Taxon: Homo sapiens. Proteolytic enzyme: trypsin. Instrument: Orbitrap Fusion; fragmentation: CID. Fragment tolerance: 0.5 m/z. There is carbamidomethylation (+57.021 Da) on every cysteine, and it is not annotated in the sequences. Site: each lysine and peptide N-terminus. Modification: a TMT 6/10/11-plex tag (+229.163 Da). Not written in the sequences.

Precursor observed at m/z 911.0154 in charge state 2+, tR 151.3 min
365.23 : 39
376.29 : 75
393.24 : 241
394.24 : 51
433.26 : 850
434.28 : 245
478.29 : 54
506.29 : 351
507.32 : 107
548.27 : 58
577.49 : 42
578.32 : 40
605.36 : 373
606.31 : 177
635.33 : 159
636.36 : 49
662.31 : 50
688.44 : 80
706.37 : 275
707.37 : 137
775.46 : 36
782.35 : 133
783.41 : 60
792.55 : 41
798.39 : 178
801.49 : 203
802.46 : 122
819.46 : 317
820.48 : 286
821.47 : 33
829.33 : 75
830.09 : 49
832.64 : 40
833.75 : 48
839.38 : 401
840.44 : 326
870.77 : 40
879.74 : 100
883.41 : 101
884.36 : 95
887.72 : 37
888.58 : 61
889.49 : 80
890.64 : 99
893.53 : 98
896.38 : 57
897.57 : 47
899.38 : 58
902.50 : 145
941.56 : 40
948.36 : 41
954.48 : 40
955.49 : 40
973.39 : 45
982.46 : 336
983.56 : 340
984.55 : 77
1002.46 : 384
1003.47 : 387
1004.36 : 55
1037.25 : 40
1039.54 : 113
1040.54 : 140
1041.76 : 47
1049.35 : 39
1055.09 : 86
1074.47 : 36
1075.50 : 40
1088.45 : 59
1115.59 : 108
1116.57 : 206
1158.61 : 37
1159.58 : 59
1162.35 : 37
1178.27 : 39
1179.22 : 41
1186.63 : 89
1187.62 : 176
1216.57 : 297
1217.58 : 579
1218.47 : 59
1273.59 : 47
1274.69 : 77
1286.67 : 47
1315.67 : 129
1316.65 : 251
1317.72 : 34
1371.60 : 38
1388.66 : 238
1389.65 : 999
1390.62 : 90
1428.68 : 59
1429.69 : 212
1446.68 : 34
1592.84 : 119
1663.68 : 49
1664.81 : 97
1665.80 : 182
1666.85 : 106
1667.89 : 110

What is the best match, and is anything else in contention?
* YLVTLYGFSDGK (very high)

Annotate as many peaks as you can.
a1 (365.23); y1 (376.29); b1 (393.24); b1+i (394.24); y2 (433.26); y2+i (434.28); a2 (478.29); b2 (506.29); b2+i (507.32); y3 (548.27); b3 (605.36); b3+i (606.31); y4 (635.33); y4+i (636.36); b4-H2O (688.44); b4 (706.37); b4+i (707.37); y5 (782.35); y5+i (783.41); b5-H2O (801.49); b5-H2O+i (802.46); b5 (819.46); y6 (839.38); a6 (954.48); b6 (982.46); y7 (1002.46); b7 (1039.54); y8 (1115.59); a8 (1158.61); b8 (1186.63); y9 (1216.57); b9 (1273.59); y10 (1315.67); b10 (1388.66)